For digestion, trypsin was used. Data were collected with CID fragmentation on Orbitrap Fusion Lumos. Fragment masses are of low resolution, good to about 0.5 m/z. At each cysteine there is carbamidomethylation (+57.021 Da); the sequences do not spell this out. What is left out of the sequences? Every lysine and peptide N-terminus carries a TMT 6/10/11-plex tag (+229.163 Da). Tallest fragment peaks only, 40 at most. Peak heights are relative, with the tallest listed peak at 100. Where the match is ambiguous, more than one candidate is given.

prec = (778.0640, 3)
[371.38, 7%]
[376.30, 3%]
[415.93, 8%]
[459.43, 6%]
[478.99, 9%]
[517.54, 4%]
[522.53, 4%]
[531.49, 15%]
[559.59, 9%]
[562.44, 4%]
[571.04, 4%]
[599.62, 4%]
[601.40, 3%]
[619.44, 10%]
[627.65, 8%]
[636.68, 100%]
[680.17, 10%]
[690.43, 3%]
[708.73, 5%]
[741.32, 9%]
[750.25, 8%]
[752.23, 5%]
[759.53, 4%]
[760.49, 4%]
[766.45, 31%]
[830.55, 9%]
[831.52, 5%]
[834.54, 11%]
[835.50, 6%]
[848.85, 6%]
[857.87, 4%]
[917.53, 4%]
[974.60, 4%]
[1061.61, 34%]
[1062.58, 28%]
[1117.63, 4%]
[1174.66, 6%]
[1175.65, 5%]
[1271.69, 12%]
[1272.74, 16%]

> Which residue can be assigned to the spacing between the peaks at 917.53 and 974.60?
The match is glycine (G): gap 57.07, residue mass 57.02.

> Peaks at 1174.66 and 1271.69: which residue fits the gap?
Gap of 97.03 observed, consistent with residue mass 97.05 for proline (P).

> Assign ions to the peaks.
{"376.30": "y1", "562.44": "y3", "619.44": "y4", "690.43": "y5", "834.54": "y7", "1117.63": "y10", "559.59": "y10^2", "1174.66": "y11", "1271.69": "y12", "636.68": "y12^2", "680.17": "y13^2", "752.23": "y15^2", "459.43": "b3", "830.55": "b8", "415.93": "b8^2", "917.53": "b9", "974.60": "b10", "1061.61": "b11", "531.49": "b11^2", "760.49": "y6-NH3", "522.53": "b11-H2O^2", "571.04": "b12-H2O^2", "831.52": "b8 isotope", "835.50": "y7 isotope", "1062.58": "b11 isotope", "1175.65": "y11 isotope"}

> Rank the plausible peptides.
{"SAAAASAASGSPGPGEGSAGGEK": "very strong"}